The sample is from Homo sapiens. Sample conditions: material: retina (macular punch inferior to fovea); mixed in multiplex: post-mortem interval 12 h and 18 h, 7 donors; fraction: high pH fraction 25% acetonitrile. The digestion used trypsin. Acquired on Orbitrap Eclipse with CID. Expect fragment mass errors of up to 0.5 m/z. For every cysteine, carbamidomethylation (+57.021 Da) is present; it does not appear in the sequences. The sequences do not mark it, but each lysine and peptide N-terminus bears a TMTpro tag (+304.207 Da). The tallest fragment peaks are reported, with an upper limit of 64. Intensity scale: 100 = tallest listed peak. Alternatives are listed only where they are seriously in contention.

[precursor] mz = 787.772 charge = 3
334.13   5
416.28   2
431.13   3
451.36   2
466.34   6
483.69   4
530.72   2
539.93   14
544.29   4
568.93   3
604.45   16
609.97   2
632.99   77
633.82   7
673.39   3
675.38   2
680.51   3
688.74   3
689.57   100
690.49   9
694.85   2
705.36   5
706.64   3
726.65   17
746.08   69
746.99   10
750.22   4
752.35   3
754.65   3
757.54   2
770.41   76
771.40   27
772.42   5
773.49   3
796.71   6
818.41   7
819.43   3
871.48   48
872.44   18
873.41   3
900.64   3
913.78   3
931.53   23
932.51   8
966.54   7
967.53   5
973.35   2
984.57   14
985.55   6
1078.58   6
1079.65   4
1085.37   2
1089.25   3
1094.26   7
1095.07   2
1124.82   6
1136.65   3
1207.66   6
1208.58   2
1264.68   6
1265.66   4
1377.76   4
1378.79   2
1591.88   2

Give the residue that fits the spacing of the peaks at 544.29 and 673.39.
The residue matching the gap of 129.10 is glutamate (E), residue mass 129.04.

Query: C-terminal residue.
Arginine [R].

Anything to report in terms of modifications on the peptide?
Modifications to report: none.

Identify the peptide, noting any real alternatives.
1) VADDLLFEGLLTPEGAQIR - 99%

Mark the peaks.
y3 = 416.28 | b7++ = 539.93 | y5 = 544.29 | b8++ = 604.45 | b9++ = 632.99 | y6 = 673.39 | b10-H2O++ = 680.51 | b10++ = 689.57 | b4 = 705.36 | b11++ = 746.08 | y7-H2O = 752.35 | y7 = 770.41 | y7 M+1 = 771.40 | b5 = 818.41 | b5 M+1 = 819.43 | y8 = 871.48 | y8 M+1 = 872.44 | b14-H2O++ = 900.64 | b6 = 931.53 | b6 M+1 = 932.51 | y9-H2O = 966.54 | y9 = 984.57 | y9 M+1 = 985.55 | b7 = 1078.58 | b18++ = 1094.26 | y11-H2O = 1136.65 | b8 = 1207.66 | b8 M+1 = 1208.58 | b9 = 1264.68 | b10 = 1377.76 | b10 M+1 = 1378.79 | b12 = 1591.88